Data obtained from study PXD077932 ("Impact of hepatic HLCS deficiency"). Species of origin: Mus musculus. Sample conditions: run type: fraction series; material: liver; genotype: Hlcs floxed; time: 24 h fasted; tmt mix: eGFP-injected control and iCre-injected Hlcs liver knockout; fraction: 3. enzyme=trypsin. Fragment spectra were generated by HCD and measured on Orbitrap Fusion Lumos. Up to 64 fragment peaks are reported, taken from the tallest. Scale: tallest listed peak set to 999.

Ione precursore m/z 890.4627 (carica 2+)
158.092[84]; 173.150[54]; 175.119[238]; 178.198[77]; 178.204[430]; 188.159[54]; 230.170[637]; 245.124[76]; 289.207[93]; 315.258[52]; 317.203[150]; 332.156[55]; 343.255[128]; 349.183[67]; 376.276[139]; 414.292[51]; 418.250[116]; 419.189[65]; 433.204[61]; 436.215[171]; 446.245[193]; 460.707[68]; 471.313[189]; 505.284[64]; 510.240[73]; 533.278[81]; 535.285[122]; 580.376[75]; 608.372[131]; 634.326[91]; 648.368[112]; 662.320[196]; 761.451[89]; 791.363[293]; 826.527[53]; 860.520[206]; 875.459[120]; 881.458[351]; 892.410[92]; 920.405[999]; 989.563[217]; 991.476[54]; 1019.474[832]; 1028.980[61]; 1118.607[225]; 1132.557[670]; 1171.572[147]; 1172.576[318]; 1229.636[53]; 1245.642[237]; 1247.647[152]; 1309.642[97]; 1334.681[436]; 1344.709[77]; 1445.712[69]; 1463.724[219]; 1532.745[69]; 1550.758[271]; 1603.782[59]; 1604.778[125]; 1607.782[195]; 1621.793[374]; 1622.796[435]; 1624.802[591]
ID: [+229.1629]-SESEEEVLLVSSSR - almost certain, 99%
Elemental formula: C71[13C]4H127N18[15N]O30
Precursor mass error: +0.4 ppm
Backbone bonds with an ion: 12 of 13
Measured neutral mass: 1778.911 Da
Explained peaks: 158.09 = y1-NH3+, 175.12 = y1+, 230.17 = tag ion, 245.12 = y2-NH3+, 289.21 = a1+, 317.20 = b1+, 332.16 = y3-NH3+, 349.18 = y3+, 418.25 = a2+, 419.19 = y4-NH3+, 436.22 = y4+, 446.25 = b2+, 505.28 = a3+, 533.28 = b3+, 535.29 = y5+, 634.33 = a4+, 648.37 = y6+, 662.32 = b4+, 761.45 = y7+, 791.36 = b5+, 860.52 = y8+, 881.46 = prec-H2O++, 892.41 = a6+, 920.41 = b6+, 989.56 = y9+, 991.48 = a7+, 1019.47 = b7+, 1118.61 = y10+, 1132.56 = b8+, 1229.64 = y11-H2O+, 1245.64 = b9+, 1247.65 = y11+, 1334.68 = y12+, 1344.71 = b10+, 1445.71 = y13-H2O+, 1463.72 = y13+